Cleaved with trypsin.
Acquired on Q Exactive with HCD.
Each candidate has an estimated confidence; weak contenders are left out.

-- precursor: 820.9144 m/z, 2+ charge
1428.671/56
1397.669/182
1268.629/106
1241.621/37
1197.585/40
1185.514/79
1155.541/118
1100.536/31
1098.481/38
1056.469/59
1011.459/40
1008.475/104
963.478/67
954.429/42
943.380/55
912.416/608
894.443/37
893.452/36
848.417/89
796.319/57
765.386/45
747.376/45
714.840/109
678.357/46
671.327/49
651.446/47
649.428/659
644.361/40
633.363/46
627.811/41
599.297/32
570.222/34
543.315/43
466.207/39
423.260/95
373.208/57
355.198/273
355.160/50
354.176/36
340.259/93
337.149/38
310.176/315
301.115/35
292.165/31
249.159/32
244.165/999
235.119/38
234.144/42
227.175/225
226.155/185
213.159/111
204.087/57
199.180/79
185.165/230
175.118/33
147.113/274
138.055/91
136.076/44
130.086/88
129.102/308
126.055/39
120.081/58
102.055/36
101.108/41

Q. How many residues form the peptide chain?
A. Residue count: 15.

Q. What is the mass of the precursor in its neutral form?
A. Taking the proton mass 1.00728 off the m/z and then multiplying by 2 gives 1639.814 Da.

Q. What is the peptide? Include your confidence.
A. LVSSGPHSQDFIEPK (high, 99%)

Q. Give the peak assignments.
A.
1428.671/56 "y_13"
1397.669/182 "b_13"
1268.629/106 "b_12"
1241.621/37 "?"
1197.585/40 "y_10"
1185.514/79 "?"
1155.541/118 "b_11"
1100.536/31 "y_9"
1098.481/38 "?"
1056.469/59 "?"
1011.459/40 "?"
1008.475/104 "b_10"
963.478/67 "y_8"
954.429/42 "?"
943.380/55 "?"
912.416/608 "?"
894.443/37 "?"
893.452/36 "b_9"
848.417/89 "?"
796.319/57 "?"
765.386/45 "b_8"
747.376/45 "b_8-H2O"
714.840/109 "y_13++"
678.357/46 "b_7"
671.327/49 "y_12++"
651.446/47 "?"
649.428/659 "?"
644.361/40 "?"
633.363/46 "y_5"
627.811/41 "y_11++"
599.297/32 "y_10++"
570.222/34 "?"
543.315/43 "?"
466.207/39 "?"
423.260/95 "?"
373.208/57 "y_3"
355.198/273 "y_3-H2O"
355.160/50 "?"
354.176/36 "?"
340.259/93 "?"
337.149/38 "?"
310.176/315 "?"
301.115/35 "?"
292.165/31 "?"
249.159/32 "?"
244.165/999 "y_2"
235.119/38 "PH internal"
234.144/42 "?"
227.175/225 "?"
226.155/185 "y_2-H2O"
213.159/111 "b_2"
204.087/57 "?"
199.180/79 "?"
185.165/230 "a_2"
175.118/33 "?"
147.113/274 "y_1"
138.055/91 "?"
136.076/44 "?"
130.086/88 "y_1-NH3"
129.102/308 "y_1-H2O"
126.055/39 "?"
120.081/58 "Imm-F"
102.055/36 "Imm-E"
101.108/41 "Imm-K"

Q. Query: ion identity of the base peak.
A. Identity of m/z 244.165: y_2 - the last 2 residues (PK), charge 1+.

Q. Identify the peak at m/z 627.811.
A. The identity of the m/z 627.811 peak is y_11++: the last 11 residues (GPHSQDFIEPK), charge 2+.

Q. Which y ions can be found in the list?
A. y1, y2, y3, y5, y8, y9, y10, y11, y12 and y13.